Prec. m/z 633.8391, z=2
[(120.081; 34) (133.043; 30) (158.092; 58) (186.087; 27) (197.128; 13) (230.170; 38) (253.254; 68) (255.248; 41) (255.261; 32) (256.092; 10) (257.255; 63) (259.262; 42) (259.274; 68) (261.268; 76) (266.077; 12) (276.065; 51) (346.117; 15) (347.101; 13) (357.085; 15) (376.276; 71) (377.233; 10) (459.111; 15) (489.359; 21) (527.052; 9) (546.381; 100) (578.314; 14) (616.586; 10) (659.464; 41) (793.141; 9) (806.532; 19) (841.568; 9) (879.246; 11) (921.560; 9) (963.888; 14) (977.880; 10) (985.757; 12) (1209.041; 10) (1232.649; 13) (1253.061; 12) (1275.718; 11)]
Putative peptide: NAC[Carbamidomethyl]DFLGIK[TMT6plex] [99%]
Elemental formula: C53[13C]4H92N13[15N]O16S; Calculated mass: 1265.6641 Da; Explained intensity: 42%; Bonds covered: 7 of 8; Measured neutral mass: 1265.664 Da; Order taken from the database: N1-A2
Matched peaks:
  120.081 imm. F
  133.043 imm. C(cam)
  158.092 a2
  186.087 b2
  230.170 whole tag
  346.117 b3
  347.101 int AC[Carbamidomethyl]D
  376.276 y1
  489.359 y2
  546.381 y3
  659.464 y4
  806.532 y5
  921.560 y6

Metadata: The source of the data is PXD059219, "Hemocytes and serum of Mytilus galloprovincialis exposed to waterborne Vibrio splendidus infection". The specimen is from Mytilus galloprovincialis. Conditions of this sample: run type: fraction series; material: hemocytes; tmt mix: 5 control and 5 Vibrio splendidus infected pools; fraction: high pH fraction 4. Enzymatic digestion was performed using trypsin. The measurements were made on LTQ Orbitrap Elite.